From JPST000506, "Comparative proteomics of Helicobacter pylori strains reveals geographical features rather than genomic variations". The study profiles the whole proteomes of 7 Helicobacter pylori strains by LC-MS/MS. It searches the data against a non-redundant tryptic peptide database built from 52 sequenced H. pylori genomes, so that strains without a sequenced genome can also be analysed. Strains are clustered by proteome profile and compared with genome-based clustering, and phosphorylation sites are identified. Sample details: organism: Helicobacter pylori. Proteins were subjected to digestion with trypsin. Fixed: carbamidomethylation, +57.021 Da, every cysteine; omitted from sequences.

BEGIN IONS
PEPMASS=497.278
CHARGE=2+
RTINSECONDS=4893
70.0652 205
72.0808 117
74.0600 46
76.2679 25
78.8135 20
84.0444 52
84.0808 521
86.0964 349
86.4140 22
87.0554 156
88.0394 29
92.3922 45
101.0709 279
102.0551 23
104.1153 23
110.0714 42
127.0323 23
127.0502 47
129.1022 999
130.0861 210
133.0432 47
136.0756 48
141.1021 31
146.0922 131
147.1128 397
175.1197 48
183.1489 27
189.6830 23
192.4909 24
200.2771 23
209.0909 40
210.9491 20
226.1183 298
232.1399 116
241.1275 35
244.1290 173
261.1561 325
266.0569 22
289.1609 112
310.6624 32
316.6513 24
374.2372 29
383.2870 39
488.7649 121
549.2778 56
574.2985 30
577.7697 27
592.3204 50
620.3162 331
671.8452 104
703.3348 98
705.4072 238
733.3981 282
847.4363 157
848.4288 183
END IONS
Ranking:
- TRQYALNK (prob. 95%)
Modifications: none
Formula: C43H72N14O13
Bond coverage: 4 of 7
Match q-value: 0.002
Species: Helicobacter pylori
Measured neutral mass: 992.541 Da
Order not fixed by the main ion series: T1-Y4
Peak assignments:
147.1128,y(1)
261.1561,y(2)
374.2372,y(3)
549.2778,b(4)
620.3162,b(5)
310.6624,b(5)++
733.3981,b(6)
847.4363,b(7)
129.1022,y(1)-H2O
130.0861,y(1)-NH3
244.1290,y(2)-NH3
241.1275,b(2)-NH3
74.0600,a(1)
592.3204,a(5)
705.4072,a(6)
488.7649,prec-NH3++
84.0444,Imm-Q-NH3
84.0808,Imm-K-NH3
86.0964,Imm-L/I
87.0554,Imm-N
101.0709,Imm-Q
136.0756,Imm-Y